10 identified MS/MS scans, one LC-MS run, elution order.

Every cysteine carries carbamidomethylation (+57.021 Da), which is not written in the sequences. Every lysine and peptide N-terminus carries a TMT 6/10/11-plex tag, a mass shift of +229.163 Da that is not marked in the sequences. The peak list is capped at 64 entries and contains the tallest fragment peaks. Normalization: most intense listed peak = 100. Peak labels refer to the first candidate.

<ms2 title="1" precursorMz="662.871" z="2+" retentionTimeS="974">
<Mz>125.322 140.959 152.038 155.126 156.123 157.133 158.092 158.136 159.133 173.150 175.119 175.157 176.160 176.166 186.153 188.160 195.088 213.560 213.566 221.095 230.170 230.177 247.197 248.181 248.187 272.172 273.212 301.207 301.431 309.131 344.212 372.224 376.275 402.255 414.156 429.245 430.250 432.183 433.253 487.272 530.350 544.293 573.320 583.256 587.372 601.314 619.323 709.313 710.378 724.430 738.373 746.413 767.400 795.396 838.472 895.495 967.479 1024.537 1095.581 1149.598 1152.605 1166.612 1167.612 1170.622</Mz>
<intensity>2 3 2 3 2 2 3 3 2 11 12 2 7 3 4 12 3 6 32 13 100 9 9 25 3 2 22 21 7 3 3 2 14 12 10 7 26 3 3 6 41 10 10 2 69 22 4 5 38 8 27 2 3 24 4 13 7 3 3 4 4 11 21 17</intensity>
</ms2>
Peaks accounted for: 195.09 = int(GH); 230.17 = intact tag; 273.21 = a1; 301.21 = b1; 309.13 = int(GGGH); 376.28 = y1; 402.26 = a2; 430.25 = b2; 487.27 = b3; 530.35 = y3; 544.29 = b4; 573.32 = a5; 587.37 = y4; 601.31 = b5; 710.38 = a6; 724.43 = y5; 738.37 = b6; 767.40 = a7; 795.40 = b7; 838.47 = y7; 895.50 = y8; 1024.54 = y9
Likeliest peptide: AEGGGHGPGK (firm, 99%)
Explained intensity: 62%
Taxon: Mus musculus

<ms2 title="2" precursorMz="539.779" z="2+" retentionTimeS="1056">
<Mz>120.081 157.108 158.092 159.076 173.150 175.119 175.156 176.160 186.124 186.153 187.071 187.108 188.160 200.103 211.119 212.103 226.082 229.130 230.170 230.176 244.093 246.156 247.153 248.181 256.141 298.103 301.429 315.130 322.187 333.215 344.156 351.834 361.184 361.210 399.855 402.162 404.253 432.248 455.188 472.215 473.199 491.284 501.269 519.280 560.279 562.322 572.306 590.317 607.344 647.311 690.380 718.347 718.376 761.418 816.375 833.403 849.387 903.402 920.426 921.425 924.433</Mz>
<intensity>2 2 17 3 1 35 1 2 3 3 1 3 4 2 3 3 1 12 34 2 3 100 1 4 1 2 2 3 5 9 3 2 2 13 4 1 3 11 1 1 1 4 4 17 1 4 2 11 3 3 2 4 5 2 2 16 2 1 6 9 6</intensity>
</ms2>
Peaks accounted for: 157.11 = y1-H2O; 158.09 = y1-NH3; 159.08 = int(AS); 175.12 = y1; 187.07 = int(DA); 200.10 = int(AQ); 229.13 = y2-NH3; 230.17 = intact tag; 244.09 = int(QD); 246.16 = y2; 315.13 = int(AQD); 333.22 = a1; 344.16 = y3-NH3; 361.18 = y3; 361.21 = b1; 402.16 = int(SAQD); 404.25 = a2; 432.25 = b2; 472.22 = y4-NH3; 491.28 = a3; 501.27 = b3-H2O; 519.28 = b3; 560.28 = y5; 562.32 = a4; 572.31 = b4-H2O; 590.32 = b4; 647.31 = y6; 690.38 = a5; 718.35 = y7; 718.38 = b5; 816.38 = b6-NH3; 833.40 = b6
Likeliest peptide: MASAQDAR (firm, 99%)
Explained intensity: 80%

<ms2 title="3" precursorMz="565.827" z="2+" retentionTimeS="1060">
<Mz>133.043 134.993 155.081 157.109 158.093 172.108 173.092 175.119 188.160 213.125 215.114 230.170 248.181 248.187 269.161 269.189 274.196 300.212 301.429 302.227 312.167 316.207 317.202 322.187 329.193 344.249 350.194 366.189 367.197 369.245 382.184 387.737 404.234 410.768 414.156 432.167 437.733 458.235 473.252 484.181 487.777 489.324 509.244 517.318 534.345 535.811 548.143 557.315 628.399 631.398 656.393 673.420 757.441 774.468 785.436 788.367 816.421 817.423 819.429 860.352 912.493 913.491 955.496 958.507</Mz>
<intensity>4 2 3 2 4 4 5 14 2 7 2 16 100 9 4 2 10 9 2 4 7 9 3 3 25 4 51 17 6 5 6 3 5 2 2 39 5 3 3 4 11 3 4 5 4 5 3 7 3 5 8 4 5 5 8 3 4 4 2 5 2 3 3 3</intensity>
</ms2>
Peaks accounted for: 157.11 = y1-H2O; 158.09 = y1-NH3; 175.12 = y1; 215.11 = y2-NH3; 230.17 = intact tag; 312.17 = y3-NH3; 317.20 = b1; 329.19 = y3; 404.23 = b2; 458.24 = y4; 489.32 = a3; 517.32 = b3; 557.32 = precursor-NH3^2; 656.39 = b4-NH3; 673.42 = b4; 785.44 = b5-NH3
Likeliest peptide: SSLREPGR (firm, 99%)
Explained intensity: 22%
Taxon: Mus musculus

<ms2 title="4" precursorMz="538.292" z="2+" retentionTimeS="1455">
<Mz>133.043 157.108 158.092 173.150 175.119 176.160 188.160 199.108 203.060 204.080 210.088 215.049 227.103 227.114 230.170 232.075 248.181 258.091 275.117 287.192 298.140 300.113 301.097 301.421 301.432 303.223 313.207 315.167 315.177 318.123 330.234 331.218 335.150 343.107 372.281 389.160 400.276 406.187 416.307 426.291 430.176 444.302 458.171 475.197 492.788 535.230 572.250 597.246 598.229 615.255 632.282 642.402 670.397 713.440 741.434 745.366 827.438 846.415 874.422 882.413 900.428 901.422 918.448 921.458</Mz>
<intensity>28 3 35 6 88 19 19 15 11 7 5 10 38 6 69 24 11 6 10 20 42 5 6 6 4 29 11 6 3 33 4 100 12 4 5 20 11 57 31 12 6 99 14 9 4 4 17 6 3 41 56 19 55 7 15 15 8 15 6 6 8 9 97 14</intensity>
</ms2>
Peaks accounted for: 133.04 = C(cam) immonium; 157.11 = y1-H2O; 158.09 = y1-NH3; 175.12 = y1; 199.11 = int(PE-CO); 204.08 = int(AC-CO); 227.10 = int(PE); 230.17 = intact tag; 232.08 = int(AC); 298.14 = int(PEA); 303.22 = a1; 318.12 = y2-NH3; 331.22 = b1; 335.15 = y2; 389.16 = y3-NH3; 406.19 = y3; 416.31 = a2; 426.29 = b2-H2O; 444.30 = b2; 458.17 = int(PEAC); 535.23 = y4; 615.26 = y5-NH3; 632.28 = y5; 642.40 = a4; 670.40 = b4; 713.44 = a5; 741.43 = b5; 745.37 = y6
Likeliest peptide: TIPEACR (firm, 99%)
Explained intensity: 71%
Taxon: Mus musculus

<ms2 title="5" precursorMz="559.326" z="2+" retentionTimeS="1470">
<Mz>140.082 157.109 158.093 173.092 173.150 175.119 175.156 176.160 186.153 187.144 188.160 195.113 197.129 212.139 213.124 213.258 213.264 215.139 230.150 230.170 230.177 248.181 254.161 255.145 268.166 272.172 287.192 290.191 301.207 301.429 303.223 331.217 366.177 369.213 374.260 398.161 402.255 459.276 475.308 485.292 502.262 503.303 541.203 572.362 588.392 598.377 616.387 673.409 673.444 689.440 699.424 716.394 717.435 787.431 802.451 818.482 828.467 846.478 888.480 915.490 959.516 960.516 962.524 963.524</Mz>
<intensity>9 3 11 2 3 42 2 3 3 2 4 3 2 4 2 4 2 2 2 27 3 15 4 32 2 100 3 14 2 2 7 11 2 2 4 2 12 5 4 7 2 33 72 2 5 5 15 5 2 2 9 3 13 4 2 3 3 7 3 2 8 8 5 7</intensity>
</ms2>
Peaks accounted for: 157.11 = y1-H2O; 158.09 = y1-NH3; 173.09 = int(AT); 175.12 = y1; 187.14 = int(TI-CO); 197.13 = int(TI-H2O); 215.14 = int(TI); 230.17 = intact tag; 254.16 = y2-H2O; 255.15 = y2-NH3; 272.17 = y2; 303.22 = a1; 331.22 = b1; 374.26 = a2; 402.26 = b2; 475.31 = a3; 485.29 = b3-H2O; 502.26 = y4; 503.30 = b3; 588.39 = a4; 598.38 = b4-H2O; 616.39 = b4; 689.44 = a5; 699.42 = b5-H2O; 716.39 = y6; 717.44 = b5; 787.43 = y7; 818.48 = a6; 828.47 = b6-H2O; 846.48 = b6
Likeliest peptide: TATITEPR (firm, 99%)
Explained intensity: 64%
Taxon: Mus musculus

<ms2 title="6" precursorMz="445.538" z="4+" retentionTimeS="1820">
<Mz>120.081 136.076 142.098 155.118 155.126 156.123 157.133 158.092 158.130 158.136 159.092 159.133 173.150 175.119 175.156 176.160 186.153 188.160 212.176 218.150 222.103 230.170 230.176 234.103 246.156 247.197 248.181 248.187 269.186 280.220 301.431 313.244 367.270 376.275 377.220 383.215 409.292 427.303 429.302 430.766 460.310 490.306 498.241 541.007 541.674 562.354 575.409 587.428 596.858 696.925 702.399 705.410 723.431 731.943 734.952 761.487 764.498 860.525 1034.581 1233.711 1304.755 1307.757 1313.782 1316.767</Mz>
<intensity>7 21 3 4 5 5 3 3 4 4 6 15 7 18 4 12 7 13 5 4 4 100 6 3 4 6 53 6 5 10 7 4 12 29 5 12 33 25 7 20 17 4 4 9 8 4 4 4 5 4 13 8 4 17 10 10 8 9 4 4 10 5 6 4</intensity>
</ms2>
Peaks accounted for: 159.09 = W immonium; 230.17 = intact tag; 367.27 = y2^2; 376.28 = y1; 430.77 = b4^2; 460.31 = y3^2; 587.43 = b1; 596.86 = y6^2; 860.53 = b4
Likeliest peptide: KTGDWKK (firm, 98%)
Explained intensity: 30%
Taxon: Mus musculus

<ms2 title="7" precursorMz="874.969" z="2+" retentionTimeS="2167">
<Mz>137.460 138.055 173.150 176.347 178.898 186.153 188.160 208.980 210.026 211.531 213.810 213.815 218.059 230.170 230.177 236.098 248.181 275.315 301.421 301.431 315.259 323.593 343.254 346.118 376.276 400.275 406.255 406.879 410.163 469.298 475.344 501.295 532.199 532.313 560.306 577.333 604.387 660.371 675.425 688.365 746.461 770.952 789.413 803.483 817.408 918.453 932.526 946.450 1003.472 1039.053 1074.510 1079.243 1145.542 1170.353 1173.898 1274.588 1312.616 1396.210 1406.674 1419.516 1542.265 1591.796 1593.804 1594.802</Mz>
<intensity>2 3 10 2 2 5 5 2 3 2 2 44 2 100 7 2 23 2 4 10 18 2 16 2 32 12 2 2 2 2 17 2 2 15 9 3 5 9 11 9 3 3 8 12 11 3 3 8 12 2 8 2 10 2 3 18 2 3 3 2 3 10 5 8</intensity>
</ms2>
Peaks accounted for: 218.06 = int(GC); 230.17 = intact tag; 315.26 = a1; 343.25 = b1; 346.12 = int(GCQ); 376.28 = y1; 400.28 = b2; 475.34 = y2; 532.31 = a3; 560.31 = b3; 604.39 = y3; 660.37 = a4; 675.43 = y4; 688.37 = b4; 746.46 = y5; 789.41 = a5; 803.48 = y6; 817.41 = b5; 918.45 = a6; 932.53 = y7; 946.45 = b6; 1003.47 = b7; 1074.51 = b8; 1145.54 = b9; 1274.59 = b10; 1406.67 = y11
Likeliest peptide: LGCQEEGAAEVK (firm, 99%)
Explained intensity: 65%
Taxon: Mus musculus

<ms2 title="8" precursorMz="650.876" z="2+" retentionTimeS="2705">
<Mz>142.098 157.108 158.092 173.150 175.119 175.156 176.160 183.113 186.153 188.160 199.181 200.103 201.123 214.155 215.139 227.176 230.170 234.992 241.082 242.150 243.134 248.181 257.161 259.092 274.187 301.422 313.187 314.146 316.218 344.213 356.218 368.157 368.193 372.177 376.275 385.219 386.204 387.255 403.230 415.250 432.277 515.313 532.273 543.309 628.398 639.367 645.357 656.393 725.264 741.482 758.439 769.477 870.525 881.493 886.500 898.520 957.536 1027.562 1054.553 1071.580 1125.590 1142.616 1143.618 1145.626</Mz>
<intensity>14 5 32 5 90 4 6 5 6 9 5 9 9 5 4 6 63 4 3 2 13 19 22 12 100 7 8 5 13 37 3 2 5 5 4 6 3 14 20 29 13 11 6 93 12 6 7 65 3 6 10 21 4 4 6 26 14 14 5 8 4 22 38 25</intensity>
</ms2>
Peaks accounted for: 157.11 = y1-H2O; 158.09 = y1-NH3; 175.12 = y1; 199.18 = int(LL-CO); 200.10 = int(AQ); 214.16 = int(QL-CO); 215.14 = int(LE-CO); 227.18 = int(LL); 230.17 = intact tag; 241.08 = int(EE-H2O); 242.15 = int(QL); 243.13 = int(LE); 257.16 = y2-NH3; 259.09 = int(EE); 274.19 = y2; 313.19 = int(AQL); 316.22 = a1; 344.21 = b1; 356.22 = int(LLE); 372.18 = int(LEE); 385.22 = y3-H2O; 386.20 = y3-NH3; 387.26 = a2; 403.23 = y3; 415.25 = b2; 515.31 = a3; 532.27 = y4; 543.31 = b3; 628.40 = a4; 639.37 = b4-NH3; 645.36 = y5; 656.39 = b4; 741.48 = a5; 758.44 = y6; 769.48 = b5; 870.53 = a6; 881.49 = b6-NH3; 886.50 = y7; 898.52 = b6; 957.54 = y8; 1027.56 = b7
Likeliest peptide: NAQLLEEVR (firm, 99%)
Explained intensity: 78%
Taxon: Mus musculus

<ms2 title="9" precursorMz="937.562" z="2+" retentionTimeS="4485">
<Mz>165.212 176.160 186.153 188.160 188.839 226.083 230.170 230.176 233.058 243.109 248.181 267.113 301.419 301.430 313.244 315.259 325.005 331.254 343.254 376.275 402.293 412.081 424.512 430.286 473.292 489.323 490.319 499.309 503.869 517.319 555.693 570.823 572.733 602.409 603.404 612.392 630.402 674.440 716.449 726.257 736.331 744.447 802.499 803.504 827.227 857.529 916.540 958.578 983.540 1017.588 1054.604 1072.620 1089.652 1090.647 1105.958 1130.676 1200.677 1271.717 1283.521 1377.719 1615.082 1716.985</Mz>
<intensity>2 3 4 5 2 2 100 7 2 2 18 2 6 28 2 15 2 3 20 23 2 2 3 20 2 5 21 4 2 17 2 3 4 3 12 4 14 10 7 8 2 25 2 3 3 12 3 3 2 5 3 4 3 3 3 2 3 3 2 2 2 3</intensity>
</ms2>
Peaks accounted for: 230.17 = intact tag; 243.11 = int(NQ); 315.26 = a1; 343.25 = b1; 376.28 = y1; 402.29 = a2; 430.29 = b2; 473.29 = y2-NH3; 489.32 = a3; 490.32 = y2; 499.31 = b3-H2O; 517.32 = b3; 602.41 = a4; 603.40 = y3; 612.39 = b4-H2O; 630.40 = b4; 674.44 = y4; 716.45 = a5; 744.45 = b5; 802.50 = y5; 857.53 = b6; 916.54 = y6; 958.58 = b7; 1017.59 = y7; 1054.60 = b8-H2O; 1072.62 = b8; 1130.68 = y8; 1200.68 = b9; 1271.72 = b10
Likeliest peptide: LSSLNLTNQALNK (firm, 99%)
Explained intensity: 71%
Taxon: Mus musculus

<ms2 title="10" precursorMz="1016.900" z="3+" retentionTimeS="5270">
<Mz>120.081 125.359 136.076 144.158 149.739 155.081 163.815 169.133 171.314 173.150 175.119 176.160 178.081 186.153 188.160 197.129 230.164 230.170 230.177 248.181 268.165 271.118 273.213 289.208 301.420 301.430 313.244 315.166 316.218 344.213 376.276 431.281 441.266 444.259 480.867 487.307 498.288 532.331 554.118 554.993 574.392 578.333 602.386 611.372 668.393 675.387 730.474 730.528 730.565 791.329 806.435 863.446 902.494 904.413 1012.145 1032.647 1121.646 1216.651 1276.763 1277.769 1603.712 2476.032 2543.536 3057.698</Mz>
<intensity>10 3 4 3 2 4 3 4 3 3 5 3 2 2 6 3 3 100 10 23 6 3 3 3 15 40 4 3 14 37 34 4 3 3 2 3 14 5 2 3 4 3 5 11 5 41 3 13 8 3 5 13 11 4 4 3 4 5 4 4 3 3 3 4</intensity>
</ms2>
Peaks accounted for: 120.08 = F immonium; 230.17 = intact tag; 268.17 = int(PGL); 315.17 = int(ISGG); 316.22 = a1; 344.21 = b1; 376.28 = y1; 441.27 = b2; 498.29 = b3; 578.33 = y3; 602.39 = int(PFK); 611.37 = b4; 668.39 = b5; 675.39 = y4; 902.49 = b7; 1032.65 = y5; 1216.65 = b11; 1276.76 = y7; 1277.77 = y7 iso1
Likeliest peptide: NPGLGFSISGGISGQGNPFKPSDK (firm, 99%)
Explained intensity: 56%
Taxon: Mus musculus

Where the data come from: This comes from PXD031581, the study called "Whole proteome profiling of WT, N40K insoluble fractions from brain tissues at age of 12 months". Taxonomy: Mus musculus. Hippocampus extracted with RIPA; insoluble pellet in 8 M urea/2% SDS, in-gel digestion, TMT labeling, basic pH RP-HPLC into 80 fractions, 2.5 h C18 nanoLC gradient, Q Exactive HF data-dependent MS/MS. Sample conditions: run type: fraction series; material: hippocampus; time: 12 months of age; extract: RIPA-insoluble fraction (8 M urea, 2% SDS); tmt mix: wild type and N40K transgenic; fraction: 32. Digestion enzyme: trypsin. The mass spectrometer used was Q Exactive HF, with HCD as the fragmentation method.